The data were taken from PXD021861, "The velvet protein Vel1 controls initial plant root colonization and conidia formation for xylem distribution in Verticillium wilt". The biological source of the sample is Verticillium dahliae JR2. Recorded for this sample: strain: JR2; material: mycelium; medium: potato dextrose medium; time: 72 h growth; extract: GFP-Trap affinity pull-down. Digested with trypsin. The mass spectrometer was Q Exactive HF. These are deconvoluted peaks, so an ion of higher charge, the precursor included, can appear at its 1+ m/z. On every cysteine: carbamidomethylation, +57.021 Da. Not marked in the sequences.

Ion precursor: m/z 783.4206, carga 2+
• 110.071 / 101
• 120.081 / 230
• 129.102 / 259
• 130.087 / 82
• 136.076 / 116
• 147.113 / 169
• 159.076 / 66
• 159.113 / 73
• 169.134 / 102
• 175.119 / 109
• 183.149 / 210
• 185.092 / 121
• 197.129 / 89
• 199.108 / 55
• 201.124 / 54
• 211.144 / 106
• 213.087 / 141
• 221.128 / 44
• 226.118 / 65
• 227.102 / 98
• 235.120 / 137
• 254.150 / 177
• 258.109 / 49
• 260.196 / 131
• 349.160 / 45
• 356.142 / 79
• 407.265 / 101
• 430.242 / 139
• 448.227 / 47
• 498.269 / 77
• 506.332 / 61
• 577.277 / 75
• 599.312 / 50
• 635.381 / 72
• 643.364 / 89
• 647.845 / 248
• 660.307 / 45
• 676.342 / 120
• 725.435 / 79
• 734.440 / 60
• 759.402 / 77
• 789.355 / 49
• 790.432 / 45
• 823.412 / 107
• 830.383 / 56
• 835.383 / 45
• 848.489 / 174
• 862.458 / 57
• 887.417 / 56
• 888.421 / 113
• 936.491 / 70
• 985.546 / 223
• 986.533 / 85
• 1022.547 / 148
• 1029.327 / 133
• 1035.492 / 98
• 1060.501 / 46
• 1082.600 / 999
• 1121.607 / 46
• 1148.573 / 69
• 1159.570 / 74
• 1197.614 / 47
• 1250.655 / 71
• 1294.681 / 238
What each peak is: 110.071 -> immonium H, 120.081 -> immonium F, 129.102 -> y1-H2O, 130.087 -> y1-NH3, 147.113 -> y1, 159.076 -> b2, 183.149 -> internal IP-CO, 185.092 -> internal PD-CO, 201.124 -> internal SI, 211.144 -> internal IP, 213.087 -> internal PD, 235.120 -> internal PH, 254.150 -> b3-H2O, 260.196 -> y2, 349.160 -> internal PHN, 407.265 -> y3, 448.227 -> internal PHNV, 506.332 -> y4, 577.277 -> internal PHNVE, 599.312 -> y10++, 635.381 -> y5, 647.845 -> y11++, 660.307 -> internal PDPHNV, 676.342 -> internal PHNVEV, 734.440 -> y6, 848.489 -> y7, 985.546 -> y8, 1060.501 -> b10, 1082.600 -> y9, 1159.570 -> b11, 1197.614 -> y10, 1294.681 -> y11
Possible peptides:
1) ASIPDPHNVEVFLK (0.99)
PTMs: none | Calculated mass: 1564.8249 Da | Error: +1.1 ppm | Backbone bonds with an ion: 12 of 13 | Observed mass: 1564.827 Da | Order taken from the database: A1-S2